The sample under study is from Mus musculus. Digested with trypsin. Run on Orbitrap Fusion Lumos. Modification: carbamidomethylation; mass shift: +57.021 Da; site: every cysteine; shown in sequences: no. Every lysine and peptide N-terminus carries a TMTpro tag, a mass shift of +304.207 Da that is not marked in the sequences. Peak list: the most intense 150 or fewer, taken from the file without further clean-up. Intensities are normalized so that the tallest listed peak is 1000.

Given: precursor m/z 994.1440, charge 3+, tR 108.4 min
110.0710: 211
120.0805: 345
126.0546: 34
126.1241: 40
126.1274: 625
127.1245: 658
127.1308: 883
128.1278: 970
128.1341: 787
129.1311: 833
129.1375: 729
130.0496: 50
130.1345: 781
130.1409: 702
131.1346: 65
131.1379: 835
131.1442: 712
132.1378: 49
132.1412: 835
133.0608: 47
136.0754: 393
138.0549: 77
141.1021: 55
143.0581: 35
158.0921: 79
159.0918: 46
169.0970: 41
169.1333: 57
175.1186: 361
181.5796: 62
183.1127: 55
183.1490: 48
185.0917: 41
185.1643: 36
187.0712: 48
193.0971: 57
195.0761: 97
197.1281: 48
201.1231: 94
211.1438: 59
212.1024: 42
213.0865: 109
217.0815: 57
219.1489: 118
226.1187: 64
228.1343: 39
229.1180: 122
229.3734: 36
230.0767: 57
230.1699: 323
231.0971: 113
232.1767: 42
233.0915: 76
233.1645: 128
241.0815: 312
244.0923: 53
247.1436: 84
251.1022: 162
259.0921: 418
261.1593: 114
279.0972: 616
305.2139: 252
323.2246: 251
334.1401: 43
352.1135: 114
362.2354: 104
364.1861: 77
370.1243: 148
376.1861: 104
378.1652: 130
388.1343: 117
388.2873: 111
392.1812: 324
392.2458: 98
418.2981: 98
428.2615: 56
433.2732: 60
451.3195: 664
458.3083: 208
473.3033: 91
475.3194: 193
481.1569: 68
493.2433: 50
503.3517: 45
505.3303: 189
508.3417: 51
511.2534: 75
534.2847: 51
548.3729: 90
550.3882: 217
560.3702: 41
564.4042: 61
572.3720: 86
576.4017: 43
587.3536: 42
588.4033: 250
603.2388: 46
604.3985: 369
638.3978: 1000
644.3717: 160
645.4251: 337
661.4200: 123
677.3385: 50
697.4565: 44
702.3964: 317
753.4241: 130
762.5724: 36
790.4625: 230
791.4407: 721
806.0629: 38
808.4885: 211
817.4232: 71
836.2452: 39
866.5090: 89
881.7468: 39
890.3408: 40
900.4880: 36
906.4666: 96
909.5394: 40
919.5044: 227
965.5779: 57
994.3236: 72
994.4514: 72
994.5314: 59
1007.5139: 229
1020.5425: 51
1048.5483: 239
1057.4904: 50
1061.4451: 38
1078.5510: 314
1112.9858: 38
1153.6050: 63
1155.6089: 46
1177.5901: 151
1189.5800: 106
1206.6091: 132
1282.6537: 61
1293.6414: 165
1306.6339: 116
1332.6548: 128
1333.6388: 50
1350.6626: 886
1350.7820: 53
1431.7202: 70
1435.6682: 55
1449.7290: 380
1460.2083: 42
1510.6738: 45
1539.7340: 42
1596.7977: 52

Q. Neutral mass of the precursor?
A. Multiplying (m/z − 1.00728) by 3 gives a neutral mass of 2979.410 Da.

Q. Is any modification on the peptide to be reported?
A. Modified: yes (oxidation on M22).

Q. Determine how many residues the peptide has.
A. A total of 23 residues.

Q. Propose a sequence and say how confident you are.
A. {"SLVGEEEEEEEEEEVLDPLGIM[Oxidation]R": "near certain"}

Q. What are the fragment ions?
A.
126.12: tag reporter
126.13: tag reporter
127.12: tag reporter
127.13: tag reporter
128.13: tag reporter
128.13: tag reporter
129.13: tag reporter
129.14: tag reporter
130.13: tag reporter
130.14: tag reporter
131.13: tag reporter
131.14: tag reporter
131.14: tag reporter
132.14: tag reporter
132.14: tag reporter
158.09: y1-NH3
175.12: y1
305.21: tag ion
392.25: b1
428.26: y4-CH4SO
505.33: b2
576.40: a3
604.40: b3
638.40: y6-CH4SO
661.42: b4
702.40: y6
753.42: y7-CH4SO
790.46: b5
817.42: y7
866.51: y8-CH4SO
919.50: b6
965.58: y9-CH4SO
1048.55: b7
1177.59: b8
1306.63: b9
1435.67: b10

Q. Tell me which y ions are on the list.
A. y1, y6 and y7.

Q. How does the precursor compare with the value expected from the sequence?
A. Using the theoretical m/z of 994.1432, one obtains an error of +0.8 ppm.

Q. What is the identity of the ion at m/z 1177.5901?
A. The ion b8 accounts for m/z 1177.5901: the first 8 residues (SLVGEEEE), charge 1+.

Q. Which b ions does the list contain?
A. b1, b2, b3, b4, b5, b6, b7, b8, b9 and b10.